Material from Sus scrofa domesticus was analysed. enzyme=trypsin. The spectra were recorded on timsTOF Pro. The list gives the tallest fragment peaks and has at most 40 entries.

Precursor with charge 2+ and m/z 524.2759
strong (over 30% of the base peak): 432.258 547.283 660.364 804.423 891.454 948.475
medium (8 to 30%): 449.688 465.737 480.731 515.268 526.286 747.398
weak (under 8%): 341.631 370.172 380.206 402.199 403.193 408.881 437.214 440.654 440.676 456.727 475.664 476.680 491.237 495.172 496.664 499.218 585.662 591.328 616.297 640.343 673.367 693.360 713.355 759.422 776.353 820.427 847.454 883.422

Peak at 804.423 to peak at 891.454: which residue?
The difference is 87.031, which corresponds to serine (S), residue mass 87.032.

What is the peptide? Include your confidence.
VGSGSLDSLGR - very strong

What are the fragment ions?
- b5-18, 370.172
- y4, 432.258
- y10-18^2+, 465.737
- precursor-18^2+, 515.268
- y5, 547.283
- b7, 616.297
- y6, 660.364
- y7, 747.398
- y8, 804.423
- y9, 891.454
- y10, 948.475

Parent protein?
SAM domain-containing protein (A0A4X1SHY6), residues 664 to 674; number of other genes with the same peptide: 3.

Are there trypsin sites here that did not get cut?
It has none.

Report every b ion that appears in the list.
b7.

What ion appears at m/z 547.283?
m/z 547.283 is assigned as y5, that is, the last 5 residues (DSLGR), charge 1+.